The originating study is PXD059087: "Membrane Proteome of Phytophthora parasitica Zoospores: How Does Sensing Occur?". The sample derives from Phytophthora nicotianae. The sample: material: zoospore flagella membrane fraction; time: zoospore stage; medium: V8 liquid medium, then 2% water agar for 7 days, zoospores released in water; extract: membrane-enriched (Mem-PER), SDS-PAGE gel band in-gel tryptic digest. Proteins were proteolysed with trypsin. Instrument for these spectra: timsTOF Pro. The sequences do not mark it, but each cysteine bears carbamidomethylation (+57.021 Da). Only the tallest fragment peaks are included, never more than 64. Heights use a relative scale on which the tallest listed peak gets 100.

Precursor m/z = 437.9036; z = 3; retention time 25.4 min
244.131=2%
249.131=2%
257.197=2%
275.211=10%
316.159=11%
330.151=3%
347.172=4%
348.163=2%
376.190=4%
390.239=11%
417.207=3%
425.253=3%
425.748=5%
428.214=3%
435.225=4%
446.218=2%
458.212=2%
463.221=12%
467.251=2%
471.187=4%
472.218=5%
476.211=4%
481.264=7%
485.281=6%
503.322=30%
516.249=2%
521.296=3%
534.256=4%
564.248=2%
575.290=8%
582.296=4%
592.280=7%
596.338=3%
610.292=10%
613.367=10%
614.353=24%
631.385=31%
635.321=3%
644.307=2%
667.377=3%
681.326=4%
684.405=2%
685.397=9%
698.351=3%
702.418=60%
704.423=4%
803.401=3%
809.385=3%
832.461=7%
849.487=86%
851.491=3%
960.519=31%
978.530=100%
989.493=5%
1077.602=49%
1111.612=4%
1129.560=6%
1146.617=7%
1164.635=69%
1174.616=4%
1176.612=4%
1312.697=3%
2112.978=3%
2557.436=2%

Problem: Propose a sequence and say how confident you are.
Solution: FSVEFAQLDKK
Posterior probability: 99%
Other possibilities: none found

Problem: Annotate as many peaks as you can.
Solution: 978.530 is y8, 849.487 is y7, 1164.635 is y10, 702.418 is y6, 1077.602 is y9, 960.519 is y8-H2O, 631.385 is y5, 503.322 is y4, 614.353 is y5-NH3, 463.221 is b4, 390.239 is y3, 613.367 is y5-H2O, 610.292 is b5, 275.211 is y2, 685.397 is y6-NH3, 481.264 is y8-NH3 2+, 832.461 is y7-NH3, 592.280 is b5-H2O, 1146.617 is y10-H2O, 435.225 is a4, 582.296 is a5, 347.172 is internal-FAQ, 376.190 is internal-VEF, 681.326 is b6, 428.214 is internal-AQLD, 425.253 is y7 2+, 809.385 is b7, 684.405 is y6-H2O, 244.131 is internal-DK, 257.197 is y2-H2O

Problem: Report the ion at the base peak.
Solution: The annotation at m/z 978.530 is y8, which stands for the last 8 residues (EFAQLDKK), charge 1+.

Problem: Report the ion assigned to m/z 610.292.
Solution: The peak at m/z 610.292 is b5: the first 5 residues (FSVEF), charge 1+.

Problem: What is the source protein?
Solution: Lipid-binding serum glycoprotein N-terminal domain-containing protein (L914_04475, W2HC04), residues 128 to 138; the same sequence is also encoded elsewhere (other genes: 1).

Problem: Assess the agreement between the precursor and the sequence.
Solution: The calculated m/z is 437.9030, so the error is +1.5 ppm.